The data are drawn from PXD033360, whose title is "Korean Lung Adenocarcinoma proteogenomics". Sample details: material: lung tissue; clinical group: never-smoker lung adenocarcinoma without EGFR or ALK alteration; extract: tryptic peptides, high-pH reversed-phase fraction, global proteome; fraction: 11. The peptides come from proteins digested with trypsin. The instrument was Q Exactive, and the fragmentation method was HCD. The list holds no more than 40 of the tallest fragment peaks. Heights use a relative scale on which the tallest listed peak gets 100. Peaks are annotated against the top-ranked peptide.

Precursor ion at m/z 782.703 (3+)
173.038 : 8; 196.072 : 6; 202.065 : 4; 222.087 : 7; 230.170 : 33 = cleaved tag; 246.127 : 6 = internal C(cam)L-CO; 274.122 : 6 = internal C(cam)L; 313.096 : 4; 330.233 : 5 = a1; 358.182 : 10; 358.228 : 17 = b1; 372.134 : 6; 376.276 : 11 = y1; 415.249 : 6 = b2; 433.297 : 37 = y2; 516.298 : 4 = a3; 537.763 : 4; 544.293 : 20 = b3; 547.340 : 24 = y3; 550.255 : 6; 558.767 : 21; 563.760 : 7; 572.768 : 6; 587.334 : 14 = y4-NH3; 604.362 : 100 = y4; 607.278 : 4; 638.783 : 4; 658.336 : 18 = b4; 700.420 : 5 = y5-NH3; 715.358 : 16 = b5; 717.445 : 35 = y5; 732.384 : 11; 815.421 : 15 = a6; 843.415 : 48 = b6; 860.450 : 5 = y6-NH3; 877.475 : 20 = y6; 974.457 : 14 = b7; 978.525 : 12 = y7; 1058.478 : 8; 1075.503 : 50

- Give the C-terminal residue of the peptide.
  That is lysine (K).

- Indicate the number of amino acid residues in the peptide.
  Length: 17 residues.

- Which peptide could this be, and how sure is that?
  (tmt)-QGENGQMM(ox)SC(cam)TC(cam)LGNGK(tmt)
Confidence: probable

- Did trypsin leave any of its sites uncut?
  Zero.